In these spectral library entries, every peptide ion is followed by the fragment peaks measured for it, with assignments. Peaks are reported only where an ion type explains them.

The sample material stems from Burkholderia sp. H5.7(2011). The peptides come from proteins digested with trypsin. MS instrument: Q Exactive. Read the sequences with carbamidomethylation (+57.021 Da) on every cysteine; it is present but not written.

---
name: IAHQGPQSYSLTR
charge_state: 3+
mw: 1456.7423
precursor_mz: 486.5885
mzs: [101.072, 110.072, 136.076, 157.134, 158.093, 175.119, 185.129, 215.139, 223.108, 226.119, 251.102, 259.141, 266.126, 276.167, 322.188, 337.161, 389.251, 394.184, 401.204, 450.245, 476.284, 490.246, 507.269, 604.324, 621.343, 639.347, 708.370, 726.379, 729.385, 732.379, 801.404, 819.410, 837.412, 854.436, 1008.505]
intensities: [12, 27, 56, 7, 5, 31, 6, 8, 15, 9, 5, 12, 7, 15, 12, 8, 24, 10, 5, 12, 100, 6, 26, 7, 10, 45, 9, 73, 5, 8, 13, 11, 14, 6, 5]
ion: ["imm. Q", "imm. H", "imm. Y", "a2", "y1-NH3", "y1", "b2", "int. LT", "int. SY-CO", "int. PQ", "int. SY", "y2-NH3", "int. HQ", "y2", "b3", "int. AHQ", "y3", "int. AHQG", "b8-H2O^2", "b4", "y4", "b5-NH3", "b5", "b6", "y5-H2O", "y5", "y6-H2O", "y6", "p^2", "b7", "b8-H2O", "b8", "y7-NH3", "y7", "y9"]
Conf.: confident, 99%

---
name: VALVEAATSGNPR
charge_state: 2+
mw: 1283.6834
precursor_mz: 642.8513
mzs: [143.118, 157.134, 171.113, 175.119, 185.129, 185.165, 201.088, 201.123, 213.160, 229.118, 255.146, 272.172, 284.197, 300.156, 342.203, 355.272, 369.189, 371.192, 383.266, 386.214, 413.240, 443.237, 512.305, 530.269, 583.342, 631.317, 684.338, 702.354, 755.384, 756.370, 773.391, 884.423, 902.434, 983.486, 1001.502, 1114.591, 1185.616]
intensities: [16, 2, 52, 8, 8, 21, 3, 5, 13, 11, 9, 17, 67, 10, 4, 9, 3, 6, 7, 4, 10, 17, 2, 23, 2, 41, 3, 52, 3, 2, 69, 11, 100, 2, 39, 8, 2]
ion: ["a2", "int. AL-CO", "b2", "y1", "int. AL", "int. LV-CO", "int. EA", "int. VE-CO", "int. LV", "int. VE", "y2-NH3", "y2", "b3", "int. VEA", "int. LVE", "a4", "y3-NH3", "int. VEAA", "b4", "y3", "int. ALVE", "y4", "b5", "y5", "b6", "y6", "y7-H2O", "y7", "y8-H2O", "y8-NH3", "y8", "y9-H2O", "y9", "y10-H2O", "y10", "y11", "y12"]
Conf.: confident, 99%

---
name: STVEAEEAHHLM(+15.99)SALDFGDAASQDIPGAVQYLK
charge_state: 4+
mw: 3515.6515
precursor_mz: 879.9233
mzs: [244.093, 325.187, 331.125, 402.161, 423.263, 438.254, 453.244, 551.315, 616.306, 650.386, 746.329, 755.341, 778.443, 811.872, 869.392, 875.502, 942.933, 971.430, 988.580, 995.517, 1028.949, 1064.461, 1099.983, 1103.599, 1214.645, 1231.666, 1265.043, 1737.786]
intensities: [9, 7, 19, 4, 3, 24, 4, 4, 3, 4, 4, 8, 5, 10, 43, 100, 4, 4, 9, 4, 46, 23, 13, 13, 5, 4, 13, 3]
ion: ["int. QD", "int. PGAV", "int. SQD", "int. ASQD", "y3", "y8^2", "int. PGAVQ", "y4", "int. PGAVQY", "y5", "b7", "b14^2", "y7", "b15^2", "b16^2", "y8", "b17^2", "b18^2", "y9", "y19-H2O^2", "b19^2", "b20^2", "b21^2", "y10", "y11-NH3", "y11", "b24^2", "b16"]
Conf.: confident, 99%

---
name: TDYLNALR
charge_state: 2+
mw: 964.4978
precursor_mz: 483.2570
mzs: [74.061, 86.097, 88.040, 136.076, 158.092, 175.119, 186.088, 189.087, 199.071, 217.082, 228.133, 249.160, 251.103, 271.175, 277.155, 279.096, 288.203, 299.171, 342.213, 359.239, 362.134, 375.218, 380.145, 391.195, 456.258, 462.237, 473.283, 569.338, 586.366, 732.401, 749.429, 864.455]
intensities: [34, 32, 1, 100, 4, 26, 2, 33, 2, 47, 1, 14, 7, 5, 5, 3, 6, 6, 2, 11, 6, 1, 11, 2, 8, 1, 72, 3, 60, 3, 69, 17]
ion: ["a1", "imm. L/I", "imm. D", "imm. Y", "y1-NH3", "y1", "int. NA", "a2", "b2-H2O", "b2", "int. LN", "int. YL-CO", "int. DY-CO", "y2-NH3", "int. YL", "int. DY", "y2", "int. LNA", "y3-NH3", "y3", "b3-H2O", "y6^2", "b3", "int. YLN", "y4-NH3", "int. YLNA", "y4", "y5-NH3", "y5", "y6-NH3", "y6", "y7"]
Conf.: confident, 99%

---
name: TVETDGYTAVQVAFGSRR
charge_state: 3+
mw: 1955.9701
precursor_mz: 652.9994
mzs: [136.076, 173.129, 175.119, 201.124, 229.119, 330.166, 510.293, 545.810, 596.334, 605.318, 676.357, 677.865, 706.377, 763.890, 775.420, 805.412, 814.415, 869.931, 878.936, 903.483, 1002.549, 1073.580, 1174.642]
intensities: [6, 100, 9, 29, 2, 4, 4, 5, 16, 2, 4, 6, 48, 19, 3, 2, 36, 19, 70, 5, 2, 3, 3]
ion: ["imm. Y", "a2", "y1", "b2", "int. VE", "b3", "y9^2", "y10^2", "y11^2", "y5-NH3", "y6-NH3", "y12^2", "y13^2", "y14^2", "y7-NH3", "y15-H2O^2", "y15^2", "y16-H2O^2", "y16^2", "y8-NH3", "y9-NH3", "y10-NH3", "y11-NH3"]
Conf.: confident, 99%

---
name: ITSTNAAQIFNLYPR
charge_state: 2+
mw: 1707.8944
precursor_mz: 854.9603
mzs: [120.081, 136.076, 158.092, 171.076, 175.119, 186.088, 187.145, 189.087, 197.128, 215.139, 216.097, 255.143, 272.171, 284.160, 287.135, 374.165, 385.206, 435.235, 548.317, 588.295, 662.361, 738.881, 787.394, 809.429, 922.513, 1050.571, 1121.612, 1192.648, 1306.688, 1407.725]
intensities: [22, 18, 4, 5, 18, 7, 36, 5, 21, 44, 8, 7, 83, 26, 5, 9, 9, 54, 8, 6, 32, 5, 8, 89, 60, 79, 100, 51, 40, 16]
ion: ["imm. F", "imm. Y", "y1-NH3", "int. TS-H2O", "y1", "int. NA", "a2", "int. TS", "b2-H2O", "b2", "int. TN", "y2-NH3", "y2", "b3-H2O", "int. TNA", "int. STNA", "b4-H2O", "y3", "y4", "b6", "y5", "y13-H2O^2", "b8", "y6", "y7", "y8", "y9", "y10", "y11", "y12"]
Conf.: confident, 99%